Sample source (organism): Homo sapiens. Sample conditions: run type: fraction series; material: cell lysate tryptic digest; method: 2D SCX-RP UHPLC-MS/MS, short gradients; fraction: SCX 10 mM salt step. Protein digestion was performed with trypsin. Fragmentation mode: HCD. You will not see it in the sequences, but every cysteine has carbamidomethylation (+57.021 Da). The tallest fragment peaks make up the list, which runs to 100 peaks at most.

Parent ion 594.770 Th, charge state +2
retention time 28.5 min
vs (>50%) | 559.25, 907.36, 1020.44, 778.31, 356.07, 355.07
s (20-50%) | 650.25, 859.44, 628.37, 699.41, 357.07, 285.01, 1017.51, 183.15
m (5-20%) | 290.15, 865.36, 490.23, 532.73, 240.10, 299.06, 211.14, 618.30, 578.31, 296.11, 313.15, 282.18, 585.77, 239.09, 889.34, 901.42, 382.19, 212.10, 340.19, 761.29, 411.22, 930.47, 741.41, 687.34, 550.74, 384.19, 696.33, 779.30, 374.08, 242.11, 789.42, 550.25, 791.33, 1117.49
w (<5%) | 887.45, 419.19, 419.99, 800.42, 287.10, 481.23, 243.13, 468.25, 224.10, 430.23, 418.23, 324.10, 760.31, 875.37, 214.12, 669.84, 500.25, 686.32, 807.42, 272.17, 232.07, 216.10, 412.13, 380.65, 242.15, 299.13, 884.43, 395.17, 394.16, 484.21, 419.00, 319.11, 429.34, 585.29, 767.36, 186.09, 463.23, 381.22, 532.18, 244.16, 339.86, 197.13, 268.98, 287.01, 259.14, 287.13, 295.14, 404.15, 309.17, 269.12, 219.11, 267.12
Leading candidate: APLQ[Deamidated]QCAEDR
Conf.: 99%
Next best: n/a
Elemental formula: C47H77N15O19S | Cleavages seen: 8 of 9 | Taxon: Homo sapiens
Peak labels: 183.15 is internal PL-CO, 211.14 is internal PL, 232.07 is internal CA, 243.13 is internal LQ[Deamidated], 282.18 is b3, 290.15 is y2, 340.19 is internal PLQ[Deamidated], 380.65 is y6-H2O^2, 411.22 is b4, 419.19 is y3, 468.25 is internal PLQ[Deamidated]Q, 490.23 is y4, 550.25 is y9-H2O^2, 550.74 is y9-NH3^2, 559.25 is y9^2, 650.25 is y5, 760.31 is y6-H2O, 761.29 is y6-NH3, 778.31 is y6, 889.34 is y7-H2O, 907.36 is y7, 1020.44 is y8, 1117.49 is y9